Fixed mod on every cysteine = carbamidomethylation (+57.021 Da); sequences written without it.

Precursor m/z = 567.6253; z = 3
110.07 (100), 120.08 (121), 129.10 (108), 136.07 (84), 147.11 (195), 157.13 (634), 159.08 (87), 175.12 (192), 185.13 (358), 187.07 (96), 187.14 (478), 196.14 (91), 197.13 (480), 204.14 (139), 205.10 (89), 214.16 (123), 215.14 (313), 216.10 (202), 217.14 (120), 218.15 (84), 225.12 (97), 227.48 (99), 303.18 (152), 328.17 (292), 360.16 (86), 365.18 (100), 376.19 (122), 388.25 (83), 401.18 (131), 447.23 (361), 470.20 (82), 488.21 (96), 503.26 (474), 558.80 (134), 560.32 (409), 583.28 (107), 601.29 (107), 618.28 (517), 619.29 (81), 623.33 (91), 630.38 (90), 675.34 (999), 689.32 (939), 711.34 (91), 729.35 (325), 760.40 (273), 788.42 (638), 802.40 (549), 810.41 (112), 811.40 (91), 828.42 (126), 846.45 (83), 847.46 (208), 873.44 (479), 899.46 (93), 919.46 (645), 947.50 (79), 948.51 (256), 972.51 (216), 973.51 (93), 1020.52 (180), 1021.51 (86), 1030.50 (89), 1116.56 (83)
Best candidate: SQNASLQVAIADAEQR
Posterior probability: 99%
Next best: -
Monoisotopic mass: 1699.8489 Da; Source protein: Keratin, type II cytoskeletal 78 (KRT78, A6QNX5); Protein positions: 342-357; Taxon: Bos taurus
Fragment assignments:
689.32,y6
802.40,y7
618.28,y5
873.44,y8
503.26,y4
729.35,b7
972.51,y9
216.10,b2
175.12,y1
303.18,y2
401.18,b4
828.42,b8
810.41,b8-H2O
583.28,b6-H2O
601.29,b6
488.21,b5
899.46,b9
811.40,b8-NH3
711.34,b7-H2O
470.20,b5-H2O
Looks chimeric with: LTMLDIASNR, charge 2, m/z 567.30; its peaks: b2 215.14, y3 376.19, y4 447.23, y5 560.32, y6 675.34, y7 788.42, y8 919.46

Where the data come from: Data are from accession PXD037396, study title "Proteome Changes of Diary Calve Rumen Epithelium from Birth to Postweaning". The sample is from Bos taurus. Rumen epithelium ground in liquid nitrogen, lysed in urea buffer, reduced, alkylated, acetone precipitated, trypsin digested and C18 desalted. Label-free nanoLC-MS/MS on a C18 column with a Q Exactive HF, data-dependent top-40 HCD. Recorded for this sample: strain: Holstein; material: rumen epithelium. The peptides result from digestion with trypsin. Tandem mass spectra were obtained on Q Exactive HF by means of HCD fragmentation.